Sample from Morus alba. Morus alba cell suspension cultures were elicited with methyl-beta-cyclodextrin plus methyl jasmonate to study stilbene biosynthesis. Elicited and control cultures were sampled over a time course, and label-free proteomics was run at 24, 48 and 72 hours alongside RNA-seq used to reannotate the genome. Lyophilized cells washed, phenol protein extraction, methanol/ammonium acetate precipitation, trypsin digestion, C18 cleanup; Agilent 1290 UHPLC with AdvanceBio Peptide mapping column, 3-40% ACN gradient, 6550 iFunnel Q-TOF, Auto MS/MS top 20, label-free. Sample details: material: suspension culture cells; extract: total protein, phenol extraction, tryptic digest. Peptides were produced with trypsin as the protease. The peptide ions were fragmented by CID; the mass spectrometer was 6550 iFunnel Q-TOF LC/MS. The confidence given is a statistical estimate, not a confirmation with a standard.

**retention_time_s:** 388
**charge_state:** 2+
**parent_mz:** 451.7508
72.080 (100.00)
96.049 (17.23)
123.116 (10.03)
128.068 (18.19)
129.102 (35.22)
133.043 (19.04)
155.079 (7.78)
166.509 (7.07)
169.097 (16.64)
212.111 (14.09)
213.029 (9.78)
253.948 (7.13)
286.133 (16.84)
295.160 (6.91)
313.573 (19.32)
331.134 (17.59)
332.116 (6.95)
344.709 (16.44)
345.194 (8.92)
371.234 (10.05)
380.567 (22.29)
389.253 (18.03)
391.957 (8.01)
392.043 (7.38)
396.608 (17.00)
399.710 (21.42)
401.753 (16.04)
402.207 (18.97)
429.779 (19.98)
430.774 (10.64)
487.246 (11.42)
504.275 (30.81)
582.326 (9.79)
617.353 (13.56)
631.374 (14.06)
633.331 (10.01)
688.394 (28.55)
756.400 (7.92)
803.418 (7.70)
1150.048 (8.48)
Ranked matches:
#1 VDALDKNK | 99%
PTMs: none; Mass error: +0.2 ppm; Bond coverage: 6 of 7; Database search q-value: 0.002; Protein: Ankyrin repeat domain-containing protein 2 (L484_013768, W9QLS3); Location: 365-372
Ion assignments: [(389.253, "y3"), (504.275, "y4"), (617.353, "y5"), (688.394, "y6"), (344.709, "y6++"), (803.418, "y7"), (402.207, "y7++"), (286.133, "b3"), (756.400, "b7"), (129.102, "y1-H2O"), (487.246, "y4-NH3"), (72.080, "Imm-V")]